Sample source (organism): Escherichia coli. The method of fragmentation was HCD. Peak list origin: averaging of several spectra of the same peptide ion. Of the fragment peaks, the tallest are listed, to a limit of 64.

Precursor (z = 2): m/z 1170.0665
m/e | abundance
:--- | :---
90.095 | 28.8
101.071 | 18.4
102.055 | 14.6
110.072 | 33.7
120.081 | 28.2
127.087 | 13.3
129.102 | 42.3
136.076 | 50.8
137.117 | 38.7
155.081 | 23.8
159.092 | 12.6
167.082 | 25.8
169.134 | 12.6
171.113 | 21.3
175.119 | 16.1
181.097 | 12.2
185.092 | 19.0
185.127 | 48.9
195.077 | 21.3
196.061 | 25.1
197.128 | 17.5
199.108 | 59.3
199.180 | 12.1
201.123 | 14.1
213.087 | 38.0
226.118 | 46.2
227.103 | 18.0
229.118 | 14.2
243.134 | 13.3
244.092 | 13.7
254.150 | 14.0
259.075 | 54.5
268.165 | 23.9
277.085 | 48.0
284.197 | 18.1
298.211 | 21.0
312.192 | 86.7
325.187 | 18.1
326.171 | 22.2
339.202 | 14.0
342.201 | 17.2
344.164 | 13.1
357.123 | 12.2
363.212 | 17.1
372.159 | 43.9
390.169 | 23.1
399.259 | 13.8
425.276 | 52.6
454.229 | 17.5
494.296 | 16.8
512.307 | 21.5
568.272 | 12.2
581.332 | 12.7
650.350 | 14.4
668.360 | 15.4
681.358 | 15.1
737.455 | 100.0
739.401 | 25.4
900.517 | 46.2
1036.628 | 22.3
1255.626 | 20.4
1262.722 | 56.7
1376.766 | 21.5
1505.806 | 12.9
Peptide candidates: {"E[Oxidation]MLLDAMENPEK[Oxidation]YPQLTIR[Oxidation]": "weak, 60%", "VELHNEEQLYIASATATYMVG": "very weak, 15%"}
The fragments do not clearly separate these candidates.
Peak assignments (first sequence):
  101.071 imm Q
  102.055 imm E
  136.076 imm Y
  259.075 b2-H2O
  277.085 b2
  372.159 b3-H2O
  390.169 b3
  581.332 y9-H2O^2+